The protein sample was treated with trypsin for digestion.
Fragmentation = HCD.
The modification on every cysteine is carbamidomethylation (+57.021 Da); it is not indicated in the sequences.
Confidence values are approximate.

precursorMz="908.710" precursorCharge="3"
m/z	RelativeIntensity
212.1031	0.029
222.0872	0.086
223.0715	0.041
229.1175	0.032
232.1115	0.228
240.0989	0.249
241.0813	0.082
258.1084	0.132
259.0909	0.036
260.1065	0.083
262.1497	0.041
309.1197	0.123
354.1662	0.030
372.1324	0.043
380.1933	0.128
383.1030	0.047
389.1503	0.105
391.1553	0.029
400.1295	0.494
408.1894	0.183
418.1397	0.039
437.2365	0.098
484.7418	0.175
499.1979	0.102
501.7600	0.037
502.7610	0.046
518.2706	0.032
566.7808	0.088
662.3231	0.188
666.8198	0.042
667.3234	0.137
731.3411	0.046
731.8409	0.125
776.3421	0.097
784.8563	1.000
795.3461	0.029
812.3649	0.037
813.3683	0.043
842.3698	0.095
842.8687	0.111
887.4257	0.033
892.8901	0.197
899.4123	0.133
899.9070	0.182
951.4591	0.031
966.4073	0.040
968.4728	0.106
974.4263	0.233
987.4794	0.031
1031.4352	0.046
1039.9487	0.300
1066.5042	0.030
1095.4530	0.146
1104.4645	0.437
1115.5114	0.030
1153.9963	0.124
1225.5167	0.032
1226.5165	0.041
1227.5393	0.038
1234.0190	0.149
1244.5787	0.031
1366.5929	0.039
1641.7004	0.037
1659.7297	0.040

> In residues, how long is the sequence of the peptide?
Length: 21 residues.

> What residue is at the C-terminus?
The residue is arginine (R).

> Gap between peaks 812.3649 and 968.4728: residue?
For a gap of 156.1079, the match is arginine (R), with residue mass 156.1011.

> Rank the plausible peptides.
1) EQCVEMYTDGQWNDRNCLYSR	0.99

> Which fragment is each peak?
VE internal 229.12 | CV-28 internal 232.11 | b2-18 240.10 | b2-17 241.08 | b2 258.11 | CV internal 260.11 | y2 262.15 | CVE internal 389.15 | b3-18 400.13 | y3-17 408.19 | b3 418.14 | y7^2 484.74 | b4-18 499.20 | y12-17^2 776.34 | y12^2 784.86 | y6-17 795.35 | y6 812.36 | y13^2 842.37 | y13^2+i 842.87 | y14^2 892.89 | y7-17 951.46 | y7 968.47 | y15^2 974.43 | y16-17^2 1031.44 | y16^2 1039.95 | y17-18^2 1095.45 | y17^2 1104.46 | y18^2 1154.00 | y19-17^2 1225.52 | y19^2 1234.02 | y10-17 1366.59